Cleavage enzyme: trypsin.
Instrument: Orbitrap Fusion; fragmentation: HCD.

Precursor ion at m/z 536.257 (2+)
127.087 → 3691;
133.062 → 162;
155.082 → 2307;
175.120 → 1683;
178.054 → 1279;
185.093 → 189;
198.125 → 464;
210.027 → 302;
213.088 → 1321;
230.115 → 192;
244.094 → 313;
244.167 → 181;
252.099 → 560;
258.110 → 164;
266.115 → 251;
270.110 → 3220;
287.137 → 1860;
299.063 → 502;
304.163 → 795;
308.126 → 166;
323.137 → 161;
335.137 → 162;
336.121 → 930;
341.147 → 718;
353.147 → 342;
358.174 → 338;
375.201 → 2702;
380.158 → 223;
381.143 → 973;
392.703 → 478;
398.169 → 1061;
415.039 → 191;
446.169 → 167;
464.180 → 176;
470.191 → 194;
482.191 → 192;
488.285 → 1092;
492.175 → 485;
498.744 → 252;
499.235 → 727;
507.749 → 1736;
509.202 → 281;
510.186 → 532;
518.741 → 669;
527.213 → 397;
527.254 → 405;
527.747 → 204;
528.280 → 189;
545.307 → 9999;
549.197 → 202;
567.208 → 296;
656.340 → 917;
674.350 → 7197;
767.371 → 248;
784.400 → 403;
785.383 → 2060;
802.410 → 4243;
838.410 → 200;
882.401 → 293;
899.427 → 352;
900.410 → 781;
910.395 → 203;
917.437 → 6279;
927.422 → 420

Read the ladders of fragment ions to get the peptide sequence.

The 2+ precursor at m/z 536.257 corresponds to a neutral mass of 1070.499 Da.

With water plus a proton (19.018) as the starting point, the y ladder from the C-terminus reads:
y1 175.120: +156.102 = R
y2 304.163: +129.043 = E
y3 375.201: +71.038 = A
y4 488.285: +113.084 = L/I
y5 545.307: +57.022 = G
y6 674.350: +129.043 = E
y7 802.410: +128.060 = Q
y8 917.437: +115.027 = D
Whole peptide (MH+) minus the last y ion: 154.07 = tentatively G + P, order unknown

b ions in order from the N-terminus, measured from a proton (1.007):
b2 155.082: +154.075 = tentatively G + P, order unknown
b3 270.110: +115.028 = D
b4 398.169: +128.059 = Q
b5 527.213: +129.044 = E

Sequence with mass gaps: [gap 154.075]DQEGLAER. Leu and Ile weigh the same, so both are written L.

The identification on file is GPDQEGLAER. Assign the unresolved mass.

154.075 Da is GP, whose residues add up to 154.074.
Peptide mass: 1070.499 Da (calculated).

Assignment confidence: 0.99
Assignments:
mz,ion
127.087,a2
155.082,b2
175.120,y1
185.093,internal PD-CO
213.088,internal PD
230.115,internal QE-CO
244.094,internal DQ
252.099,b3-H2O
258.110,internal QE
270.110,b3
287.137,y2-NH3
304.163,y2
341.147,internal PDQ
358.174,y3-NH3
375.201,y3
380.158,b4-H2O
381.143,b4-NH3
392.703,y7-H2O 2+
398.169,b4
470.191,internal PDQE
488.285,y4
498.744,y9-H2O 2+
499.235,y9-NH3 2+
507.749,y9 2+
509.202,b5-H2O
510.186,b5-NH3
527.213,b5
527.254,prec-H2O 2+
527.747,prec-NH3 2+
528.280,y5-NH3
545.307,y5
567.208,b6-NH3
656.340,y6-H2O
674.350,y6
784.400,y7-H2O
785.383,y7-NH3
802.410,y7
899.427,y8-H2O
900.410,y8-NH3
917.437,y8